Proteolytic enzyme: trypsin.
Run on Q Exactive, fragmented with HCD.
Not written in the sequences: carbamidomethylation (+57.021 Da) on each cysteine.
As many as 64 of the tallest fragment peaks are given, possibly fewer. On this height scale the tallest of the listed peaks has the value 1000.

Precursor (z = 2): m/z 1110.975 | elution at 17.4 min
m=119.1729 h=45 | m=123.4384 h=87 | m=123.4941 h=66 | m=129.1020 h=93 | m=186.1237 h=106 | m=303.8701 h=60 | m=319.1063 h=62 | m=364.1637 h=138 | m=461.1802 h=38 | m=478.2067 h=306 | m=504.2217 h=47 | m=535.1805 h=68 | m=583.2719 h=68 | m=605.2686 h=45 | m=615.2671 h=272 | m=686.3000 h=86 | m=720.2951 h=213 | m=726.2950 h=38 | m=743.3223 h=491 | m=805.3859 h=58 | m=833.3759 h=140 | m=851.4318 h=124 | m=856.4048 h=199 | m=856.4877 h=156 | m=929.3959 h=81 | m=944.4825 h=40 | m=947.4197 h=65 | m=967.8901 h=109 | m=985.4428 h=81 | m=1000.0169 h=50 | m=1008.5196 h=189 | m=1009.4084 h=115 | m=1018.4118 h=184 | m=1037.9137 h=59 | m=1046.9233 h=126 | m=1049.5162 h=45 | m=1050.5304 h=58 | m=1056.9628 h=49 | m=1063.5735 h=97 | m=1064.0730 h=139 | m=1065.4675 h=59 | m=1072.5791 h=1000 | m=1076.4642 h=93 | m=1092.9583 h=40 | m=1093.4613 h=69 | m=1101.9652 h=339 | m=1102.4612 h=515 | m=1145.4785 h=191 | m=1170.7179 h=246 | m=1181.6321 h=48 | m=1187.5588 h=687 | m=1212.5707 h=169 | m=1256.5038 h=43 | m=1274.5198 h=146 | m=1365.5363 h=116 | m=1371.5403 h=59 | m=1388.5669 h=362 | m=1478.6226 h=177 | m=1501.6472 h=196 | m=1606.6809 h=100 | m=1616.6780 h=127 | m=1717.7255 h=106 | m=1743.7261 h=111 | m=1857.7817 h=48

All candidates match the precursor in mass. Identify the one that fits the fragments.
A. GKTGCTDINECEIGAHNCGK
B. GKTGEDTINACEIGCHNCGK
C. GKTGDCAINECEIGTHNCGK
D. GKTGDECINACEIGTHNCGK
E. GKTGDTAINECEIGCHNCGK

Answer: A

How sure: 0.99
Explained peaks: y1-H2O (129.1020); b2 (186.1237); internal TGC (319.1063); y3 (364.1637); y4-NH3 (461.1802); y4 (478.2067); b5 (504.2217); b6 (605.2686); y5 (615.2671); y6 (686.3000); b7 (720.2951); y7-NH3 (726.2950); y7 (743.3223); a8 (805.3859); b8 (833.3759); y8 (856.4048); b17 2+ (929.3959); b9 (947.4197); y17 2+ (967.8901); y9 (985.4428); b18 2+ (1009.4084); y18 2+ (1018.4118); b19 2+ (1037.9137); b10 (1076.4642); prec-H2O 2+ (1101.9652); prec-NH3 2+ (1102.4612); y10 (1145.4785); y11-H2O (1256.5038); y11 (1274.5198); b12 (1365.5363); y12-NH3 (1371.5403); y12 (1388.5669); b13 (1478.6226); y13 (1501.6472); b15 (1606.6809); y14 (1616.6780); y15 (1717.7255); b16 (1743.7261); b17 (1857.7817)